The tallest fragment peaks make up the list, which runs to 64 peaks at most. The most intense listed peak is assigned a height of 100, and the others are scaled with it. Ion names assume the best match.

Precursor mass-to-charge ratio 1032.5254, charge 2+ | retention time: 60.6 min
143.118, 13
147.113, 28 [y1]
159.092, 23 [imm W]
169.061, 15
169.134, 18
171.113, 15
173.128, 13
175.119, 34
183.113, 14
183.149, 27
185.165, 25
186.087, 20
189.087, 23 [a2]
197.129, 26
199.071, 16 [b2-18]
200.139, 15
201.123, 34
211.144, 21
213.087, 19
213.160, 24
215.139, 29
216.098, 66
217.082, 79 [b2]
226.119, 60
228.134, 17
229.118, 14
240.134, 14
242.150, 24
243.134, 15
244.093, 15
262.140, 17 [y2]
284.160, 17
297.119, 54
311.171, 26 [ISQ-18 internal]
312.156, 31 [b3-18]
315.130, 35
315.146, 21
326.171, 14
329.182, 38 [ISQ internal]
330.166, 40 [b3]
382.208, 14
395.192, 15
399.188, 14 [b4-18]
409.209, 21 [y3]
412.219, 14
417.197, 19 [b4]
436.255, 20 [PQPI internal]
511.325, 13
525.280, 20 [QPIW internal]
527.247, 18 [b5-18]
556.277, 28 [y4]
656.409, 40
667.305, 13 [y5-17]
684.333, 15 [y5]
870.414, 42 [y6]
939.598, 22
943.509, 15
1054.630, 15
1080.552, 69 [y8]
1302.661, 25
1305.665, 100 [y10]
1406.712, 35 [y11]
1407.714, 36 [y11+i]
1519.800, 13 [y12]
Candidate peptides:
1. SEISQLTPQPIWQFFDK 99%
Modifications: none
Formula: C97H142N22O28
Mass error: -0.1 ppm
Intensity explained: 47%
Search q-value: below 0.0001
Protein: Cytosol non-specific dipeptidase (VSAL_I0973, B6EIE7)
Location: 2-18

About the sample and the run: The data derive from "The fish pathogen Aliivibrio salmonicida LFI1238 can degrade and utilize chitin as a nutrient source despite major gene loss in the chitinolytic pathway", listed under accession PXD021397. The sample comes from Aliivibrio salmonicida LFI1238. Experimental condition: strain: LFI1238; medium: minimal medium with 1% beta-chitin as sole carbon source; time: mid-exponential phase. Protein digestion was performed with trypsin. MS2 spectra: HCD, acquired on Q Exactive.